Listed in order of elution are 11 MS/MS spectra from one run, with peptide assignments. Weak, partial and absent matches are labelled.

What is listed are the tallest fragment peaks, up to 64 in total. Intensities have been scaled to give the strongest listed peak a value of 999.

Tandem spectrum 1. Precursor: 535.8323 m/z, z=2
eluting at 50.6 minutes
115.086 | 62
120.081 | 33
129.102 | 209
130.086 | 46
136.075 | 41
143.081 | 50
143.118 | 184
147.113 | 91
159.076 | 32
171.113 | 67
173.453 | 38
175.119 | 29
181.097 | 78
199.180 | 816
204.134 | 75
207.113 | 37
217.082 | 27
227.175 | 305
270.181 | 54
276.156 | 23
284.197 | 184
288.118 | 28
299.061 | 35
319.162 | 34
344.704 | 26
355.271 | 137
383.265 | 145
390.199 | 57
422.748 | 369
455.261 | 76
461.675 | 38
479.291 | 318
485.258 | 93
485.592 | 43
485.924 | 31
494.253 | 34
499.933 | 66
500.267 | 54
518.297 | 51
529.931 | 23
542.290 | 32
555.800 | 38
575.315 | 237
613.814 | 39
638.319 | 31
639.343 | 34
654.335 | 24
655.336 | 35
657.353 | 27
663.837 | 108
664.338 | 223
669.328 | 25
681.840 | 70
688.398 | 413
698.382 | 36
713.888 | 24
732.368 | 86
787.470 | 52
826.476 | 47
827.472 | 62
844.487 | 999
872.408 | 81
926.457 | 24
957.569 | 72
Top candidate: IIGVLGKNEK (99%)
Bond coverage: 9 of 9
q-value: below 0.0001
Fragment matches: [(129.102, "y1-H2O"), (130.086, "y1-NH3"), (143.118, "int. IG-CO"), (147.113, "y1"), (171.113, "int. IG"), (199.180, "a2"), (227.175, "b2"), (270.181, "int. IGV"), (276.156, "y2"), (284.197, "b3"), (344.704, "y6 2+"), (355.271, "a4"), (383.265, "b4"), (390.199, "y3"), (422.748, "y8 2+"), (479.291, "y9 2+"), (518.297, "y4"), (575.315, "y5"), (688.398, "y6"), (787.470, "y7"), (826.476, "y8-H2O"), (844.487, "y8"), (957.569, "y9")]

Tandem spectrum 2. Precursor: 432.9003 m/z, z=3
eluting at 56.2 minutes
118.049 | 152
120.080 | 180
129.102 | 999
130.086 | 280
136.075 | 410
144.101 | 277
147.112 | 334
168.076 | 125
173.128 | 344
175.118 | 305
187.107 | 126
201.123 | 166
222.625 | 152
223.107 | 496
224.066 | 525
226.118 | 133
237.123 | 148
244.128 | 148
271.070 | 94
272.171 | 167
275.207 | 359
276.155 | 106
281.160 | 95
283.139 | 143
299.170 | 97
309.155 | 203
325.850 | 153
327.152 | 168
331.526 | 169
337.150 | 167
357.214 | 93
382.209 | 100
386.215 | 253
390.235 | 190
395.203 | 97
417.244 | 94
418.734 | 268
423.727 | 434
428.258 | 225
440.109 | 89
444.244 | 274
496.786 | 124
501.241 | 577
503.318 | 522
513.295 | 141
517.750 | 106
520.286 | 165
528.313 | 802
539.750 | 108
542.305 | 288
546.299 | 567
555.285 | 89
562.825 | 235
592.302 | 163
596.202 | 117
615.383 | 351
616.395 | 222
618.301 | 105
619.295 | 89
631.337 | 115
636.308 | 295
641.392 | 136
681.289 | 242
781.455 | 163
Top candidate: LKDC[+58.0055]YILDKK (90%)
Fragment matches: [(129.102, "y1-H2O"), (130.086, "y1-NH3"), (136.075, "imm Y"), (147.112, "y1"), (187.107, "y3-NH3 2+"), (275.207, "y2"), (357.214, "b3"), (390.235, "y3"), (395.203, "y9 3+"), (503.318, "y4"), (592.302, "y9 2+"), (616.395, "y5"), (681.289, "b5")]

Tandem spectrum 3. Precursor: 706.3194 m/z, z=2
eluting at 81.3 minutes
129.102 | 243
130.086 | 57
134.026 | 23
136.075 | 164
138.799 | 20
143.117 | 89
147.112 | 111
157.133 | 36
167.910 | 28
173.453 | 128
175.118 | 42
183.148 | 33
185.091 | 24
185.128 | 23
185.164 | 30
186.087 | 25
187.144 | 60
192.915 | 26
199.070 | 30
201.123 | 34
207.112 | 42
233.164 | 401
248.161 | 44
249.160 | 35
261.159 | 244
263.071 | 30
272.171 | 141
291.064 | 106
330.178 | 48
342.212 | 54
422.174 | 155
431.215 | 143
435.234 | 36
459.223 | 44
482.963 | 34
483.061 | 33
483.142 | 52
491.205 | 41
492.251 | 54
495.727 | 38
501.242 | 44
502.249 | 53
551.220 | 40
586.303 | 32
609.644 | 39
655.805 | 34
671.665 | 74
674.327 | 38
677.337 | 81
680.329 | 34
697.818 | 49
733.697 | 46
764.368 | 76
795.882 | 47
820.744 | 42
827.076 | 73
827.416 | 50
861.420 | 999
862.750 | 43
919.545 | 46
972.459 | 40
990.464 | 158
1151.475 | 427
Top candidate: LFC[+58.0055]EPSGQGYPR (90%)
Protein match: Ribose 5-phosphate isomerase RpiB (ABID13_003348, A0A3E2V5J7)
Organism: Enterocloster citroniae
Fragment matches: [(136.075, "imm Y"), (175.118, "y1"), (185.091, "int. PS"), (186.087, "int. GQ"), (233.164, "a2"), (261.159, "b2"), (263.071, "int. C[+58.0055]E-CO"), (272.171, "y2"), (291.064, "int. C[+58.0055]E"), (422.174, "b3"), (431.215, "y8 2+"), (435.234, "y3"), (492.251, "y4"), (551.220, "b4"), (677.337, "y6"), (764.368, "y7"), (861.420, "y8"), (972.459, "y9-H2O"), (990.464, "y9"), (1151.475, "y10")]

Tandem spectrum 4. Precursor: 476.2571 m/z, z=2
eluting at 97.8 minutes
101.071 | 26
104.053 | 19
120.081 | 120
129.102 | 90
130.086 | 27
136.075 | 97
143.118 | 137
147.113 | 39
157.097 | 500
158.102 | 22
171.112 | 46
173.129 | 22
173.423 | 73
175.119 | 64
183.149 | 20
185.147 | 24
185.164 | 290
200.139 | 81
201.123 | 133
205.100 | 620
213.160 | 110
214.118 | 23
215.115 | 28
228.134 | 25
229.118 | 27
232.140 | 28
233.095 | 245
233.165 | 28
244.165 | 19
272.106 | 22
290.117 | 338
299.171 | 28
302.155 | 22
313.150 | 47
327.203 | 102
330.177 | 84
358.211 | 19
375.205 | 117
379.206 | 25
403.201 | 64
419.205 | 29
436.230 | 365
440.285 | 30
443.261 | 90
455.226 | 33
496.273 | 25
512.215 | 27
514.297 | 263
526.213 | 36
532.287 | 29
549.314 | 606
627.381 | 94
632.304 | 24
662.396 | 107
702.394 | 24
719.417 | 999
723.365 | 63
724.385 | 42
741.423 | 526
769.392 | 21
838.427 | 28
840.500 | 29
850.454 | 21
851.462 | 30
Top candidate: TMGIIGFGR (99%)
Bond coverage: 8 of 8
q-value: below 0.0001
Fragment matches: [(104.053, "imm M"), (120.081, "imm F"), (143.118, "int. GI-CO"), (171.112, "int. GI"), (175.119, "y1"), (205.100, "a2"), (215.115, "y2-NH3"), (232.140, "y2"), (233.095, "b2"), (272.106, "b3-H2O"), (290.117, "b3"), (302.155, "int. MGI"), (375.205, "a4"), (379.206, "y3"), (403.201, "b4"), (419.205, "y4-NH3"), (436.230, "y4"), (532.287, "y5-NH3"), (549.314, "y5"), (662.396, "y6"), (702.394, "y7-NH3"), (719.417, "y7"), (850.454, "y8")]

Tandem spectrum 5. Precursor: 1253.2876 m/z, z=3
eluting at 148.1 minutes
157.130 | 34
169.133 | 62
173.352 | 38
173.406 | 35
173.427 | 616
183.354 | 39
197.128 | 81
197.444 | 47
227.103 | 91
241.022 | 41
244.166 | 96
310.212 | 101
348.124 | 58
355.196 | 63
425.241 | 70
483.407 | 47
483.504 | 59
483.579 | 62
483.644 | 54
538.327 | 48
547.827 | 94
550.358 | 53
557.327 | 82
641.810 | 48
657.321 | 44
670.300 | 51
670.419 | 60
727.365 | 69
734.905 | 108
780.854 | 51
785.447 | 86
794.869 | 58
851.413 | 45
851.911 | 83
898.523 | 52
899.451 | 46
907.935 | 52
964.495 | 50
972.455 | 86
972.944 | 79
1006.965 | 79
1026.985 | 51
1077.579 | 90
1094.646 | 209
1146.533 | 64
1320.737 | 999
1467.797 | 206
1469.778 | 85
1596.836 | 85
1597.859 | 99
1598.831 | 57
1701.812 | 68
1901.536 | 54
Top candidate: VTGTGDTIC[+58.0055]DEKNPVILESMEFPEPVIDIAIEPK (90%)
Protein match: Elongation factor G (fusA, C0D873)
Organism: [Clostridium] asparagiforme
Fragment matches: [(169.133, "int. PV-CO"), (197.128, "int. PV"), (227.103, "int. PE"), (244.166, "y2"), (310.212, "int. PVI"), (348.124, "int. ESM"), (355.196, "y3-H2O"), (425.241, "int. PVID"), (538.327, "int. PVIDI"), (547.827, "y10 2+"), (557.327, "y5"), (670.419, "y6"), (727.365, "b8-H2O"), (785.447, "y7"), (794.869, "b15 2+"), (851.413, "b16 2+"), (851.911, "b16 2+ M+1"), (898.523, "y8"), (899.451, "y16-NH3 2+"), (907.935, "b17 2+"), (972.455, "b18 2+"), (1006.965, "b19-H2O 2+"), (1094.646, "y10"), (1320.737, "y12"), (1467.797, "y13"), (1596.836, "y14"), (1701.812, "b16")]

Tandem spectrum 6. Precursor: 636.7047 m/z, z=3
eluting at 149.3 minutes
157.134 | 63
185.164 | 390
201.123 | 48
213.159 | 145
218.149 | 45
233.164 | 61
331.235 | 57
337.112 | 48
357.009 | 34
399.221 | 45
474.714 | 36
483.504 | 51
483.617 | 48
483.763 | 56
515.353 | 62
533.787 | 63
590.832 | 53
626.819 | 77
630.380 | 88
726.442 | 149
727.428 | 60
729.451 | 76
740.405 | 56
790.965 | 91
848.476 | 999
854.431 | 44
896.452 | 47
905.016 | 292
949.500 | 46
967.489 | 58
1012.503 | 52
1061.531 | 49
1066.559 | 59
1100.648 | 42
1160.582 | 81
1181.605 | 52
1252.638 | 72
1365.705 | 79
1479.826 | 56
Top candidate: VLDEVRPWALVDAILAK (99%)
Bond coverage: 10 of 16
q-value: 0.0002
Protein match: Selenium-dependent molybdenum hydroxylase system protein, YqeB family (CLOSTASPAR_03391, C0D2A2)
Organism: [Clostridium] asparagiforme
Fragment matches: [(185.164, "a2"), (201.123, "y2-NH3"), (213.159, "b2"), (218.149, "y2"), (331.235, "y3"), (399.221, "int. ALVD"), (515.353, "y5"), (533.787, "b9 2+"), (630.380, "y6"), (726.442, "y13 2+"), (729.451, "y7"), (790.965, "y14 2+"), (848.476, "y15 2+"), (905.016, "y16 2+"), (1066.559, "b9")]

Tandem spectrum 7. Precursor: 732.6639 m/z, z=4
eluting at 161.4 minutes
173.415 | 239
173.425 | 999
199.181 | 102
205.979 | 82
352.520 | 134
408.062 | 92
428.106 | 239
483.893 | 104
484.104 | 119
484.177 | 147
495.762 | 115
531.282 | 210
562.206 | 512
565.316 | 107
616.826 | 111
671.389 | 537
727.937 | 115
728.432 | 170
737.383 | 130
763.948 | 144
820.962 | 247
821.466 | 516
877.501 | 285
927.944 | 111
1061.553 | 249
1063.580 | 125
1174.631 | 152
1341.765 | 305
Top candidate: LYRPFNAQALIDAIPDTVKVISVLDR (60%)
Fragment matches: [(495.762, "b8 2+"), (531.282, "b9 2+"), (671.389, "y12 2+"), (727.937, "y13 2+"), (737.383, "b13 2+"), (820.962, "y15 2+"), (877.501, "y16 2+"), (1061.553, "b9"), (1174.631, "b10"), (1341.765, "y12")]

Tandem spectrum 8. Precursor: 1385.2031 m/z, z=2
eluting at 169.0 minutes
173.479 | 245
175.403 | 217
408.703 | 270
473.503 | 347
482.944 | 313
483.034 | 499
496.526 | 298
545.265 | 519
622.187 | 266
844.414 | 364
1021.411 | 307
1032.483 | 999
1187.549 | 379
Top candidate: LLQEESELNEIVQLVGMDALSAPDR (60%)
Fragment matches: [(545.265, "y5"), (844.414, "y8"), (1032.483, "y10")]

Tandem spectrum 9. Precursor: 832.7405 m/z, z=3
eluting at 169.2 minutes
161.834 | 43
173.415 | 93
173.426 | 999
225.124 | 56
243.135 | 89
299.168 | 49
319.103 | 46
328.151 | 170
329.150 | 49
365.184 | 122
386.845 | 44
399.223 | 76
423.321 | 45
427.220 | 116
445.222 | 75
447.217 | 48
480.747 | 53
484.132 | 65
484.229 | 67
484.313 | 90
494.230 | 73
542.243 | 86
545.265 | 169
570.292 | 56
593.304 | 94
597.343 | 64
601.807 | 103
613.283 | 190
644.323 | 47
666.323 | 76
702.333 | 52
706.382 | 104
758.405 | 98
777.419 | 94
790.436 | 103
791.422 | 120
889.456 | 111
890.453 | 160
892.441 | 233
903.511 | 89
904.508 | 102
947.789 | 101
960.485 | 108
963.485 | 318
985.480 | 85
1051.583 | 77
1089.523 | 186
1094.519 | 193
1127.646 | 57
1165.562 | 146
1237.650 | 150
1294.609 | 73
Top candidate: SSLKDVQMAELEAMADAIVESMK (99%)
Bond coverage: 14 of 22
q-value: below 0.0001
Protein match: Flavorubredoxin (ABID13_000168, A0A3E2VFB8)
Organism: Enterocloster citroniae
Fragment matches: [(225.124, "int. EL-H2O"), (243.135, "int. EL"), (365.184, "y3"), (399.223, "b4-NH3"), (445.222, "b8 2+"), (480.747, "b9 2+"), (494.230, "y4"), (545.265, "b10 2+"), (593.304, "y5"), (601.807, "b11 2+"), (666.323, "b12 2+"), (706.382, "y6"), (758.405, "b7"), (777.419, "y7"), (889.456, "b8"), (892.441, "y8"), (960.485, "b9"), (963.485, "y9"), (1089.523, "b10"), (1094.519, "y10"), (1165.562, "y11"), (1294.609, "y12")]

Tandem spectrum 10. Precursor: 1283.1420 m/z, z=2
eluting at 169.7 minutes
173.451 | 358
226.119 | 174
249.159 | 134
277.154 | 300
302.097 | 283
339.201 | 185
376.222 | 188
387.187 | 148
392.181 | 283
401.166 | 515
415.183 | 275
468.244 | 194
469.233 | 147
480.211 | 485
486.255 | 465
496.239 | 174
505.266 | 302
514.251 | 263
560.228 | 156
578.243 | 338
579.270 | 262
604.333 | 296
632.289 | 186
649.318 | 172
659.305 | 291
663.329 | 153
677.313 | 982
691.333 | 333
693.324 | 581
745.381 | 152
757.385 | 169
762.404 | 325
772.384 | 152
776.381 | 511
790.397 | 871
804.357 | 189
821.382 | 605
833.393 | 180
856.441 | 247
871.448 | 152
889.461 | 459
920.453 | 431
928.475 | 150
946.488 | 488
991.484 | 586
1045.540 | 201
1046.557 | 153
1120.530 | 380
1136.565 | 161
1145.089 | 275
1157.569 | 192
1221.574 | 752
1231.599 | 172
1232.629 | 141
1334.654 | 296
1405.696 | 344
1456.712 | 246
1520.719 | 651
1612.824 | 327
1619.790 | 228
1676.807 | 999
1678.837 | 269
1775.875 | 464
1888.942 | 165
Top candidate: VGEDIYIVGVDALTEAVQNVM[+15.9949]EGK (99%)
Bond coverage: 17 of 23
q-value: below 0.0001
Protein match: D-galactose/methyl-galactoside binding periplasmic protein MglB (CLOSTASPAR_03035, C0D198)
Organism: [Clostridium] asparagiforme
Fragment matches: [(249.159, "int. IY-CO"), (277.154, "int. IY"), (302.097, "int. GED"), (376.222, "int. YIV"), (392.181, "int. DIY"), (401.166, "b4"), (415.183, "int. GEDI"), (480.211, "y4"), (486.255, "a5"), (496.239, "b5-H2O"), (505.266, "int. DIYI"), (514.251, "b5"), (579.270, "y5"), (649.318, "a6"), (659.305, "b6-H2O"), (677.313, "b6"), (693.324, "y6"), (757.385, "y7-CH4SO"), (762.404, "a7"), (772.384, "b7-H2O"), (790.397, "b7"), (804.357, "y7-NH3"), (821.382, "y7"), (871.448, "b8-H2O"), (889.461, "b8"), (920.453, "y8"), (928.475, "b9-H2O"), (946.488, "b9"), (991.484, "y9"), (1045.540, "b10"), (1120.530, "y10"), (1157.569, "y11-CH4SO"), (1221.574, "y11"), (1231.599, "b12"), (1334.654, "y12"), (1405.696, "y13"), (1520.719, "y14"), (1619.790, "y15"), (1676.807, "y16"), (1775.875, "y17"), (1888.942, "y18")]

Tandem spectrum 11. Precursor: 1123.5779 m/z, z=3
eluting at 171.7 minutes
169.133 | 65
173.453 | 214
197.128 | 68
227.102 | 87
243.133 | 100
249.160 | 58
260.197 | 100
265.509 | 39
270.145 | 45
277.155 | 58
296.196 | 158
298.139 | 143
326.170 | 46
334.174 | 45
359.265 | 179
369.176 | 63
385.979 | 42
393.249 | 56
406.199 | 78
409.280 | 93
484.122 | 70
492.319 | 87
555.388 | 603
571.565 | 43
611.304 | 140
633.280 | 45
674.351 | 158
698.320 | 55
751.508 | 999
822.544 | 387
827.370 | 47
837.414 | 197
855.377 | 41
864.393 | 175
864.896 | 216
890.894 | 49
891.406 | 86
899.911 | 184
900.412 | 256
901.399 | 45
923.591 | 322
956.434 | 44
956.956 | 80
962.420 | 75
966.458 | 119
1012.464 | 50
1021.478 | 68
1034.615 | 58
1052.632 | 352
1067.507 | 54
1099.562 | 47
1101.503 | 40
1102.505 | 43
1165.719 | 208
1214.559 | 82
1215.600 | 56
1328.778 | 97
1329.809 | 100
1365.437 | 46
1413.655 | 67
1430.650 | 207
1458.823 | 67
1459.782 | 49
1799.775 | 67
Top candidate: YGIPTAAYETFDTPEAALEYLETAPVPVVLK (99%)
Bond coverage: 15 of 30
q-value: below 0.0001
Protein match: Phosphoribosylamine--glycine ligase (purD, C0D491)
Organism: [Clostridium] asparagiforme
Fragment matches: [(169.133, "int. PV-CO"), (197.128, "int. PV"), (227.102, "int. PE"), (243.133, "int. LE"), (249.160, "int. YL-CO"), (260.197, "y2"), (270.145, "int. PTA"), (277.155, "int. YL"), (296.196, "int. VPV"), (298.139, "int. PEA"), (334.174, "b3"), (359.265, "y3"), (369.176, "int. PEAA"), (393.249, "int. PVPV"), (406.199, "int. LEY"), (409.280, "int. PVVL"), (492.319, "int. PVPVV"), (555.388, "y5"), (611.304, "int. PEAALE"), (674.351, "b7"), (751.508, "y7"), (822.544, "y8"), (837.414, "b8"), (923.591, "y9"), (966.458, "b9"), (1034.615, "y10-H2O"), (1052.632, "y10"), (1067.507, "b10"), (1165.719, "y11"), (1328.778, "y12"), (1430.650, "b13")]

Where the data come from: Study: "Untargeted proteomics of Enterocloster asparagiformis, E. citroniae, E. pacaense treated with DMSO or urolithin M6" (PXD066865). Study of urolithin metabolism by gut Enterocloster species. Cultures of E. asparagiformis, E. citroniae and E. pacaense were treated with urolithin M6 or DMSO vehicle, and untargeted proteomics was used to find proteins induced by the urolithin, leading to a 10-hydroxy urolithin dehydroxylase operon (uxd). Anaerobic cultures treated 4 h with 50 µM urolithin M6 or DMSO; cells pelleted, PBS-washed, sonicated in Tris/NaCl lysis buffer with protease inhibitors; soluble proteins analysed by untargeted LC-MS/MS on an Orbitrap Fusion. Sample details: material: cell lysate; treatment: vehicle (DMSO); time: 4 h. Digestion was done with trypsin. For these measurements the instrument was Orbitrap Fusion.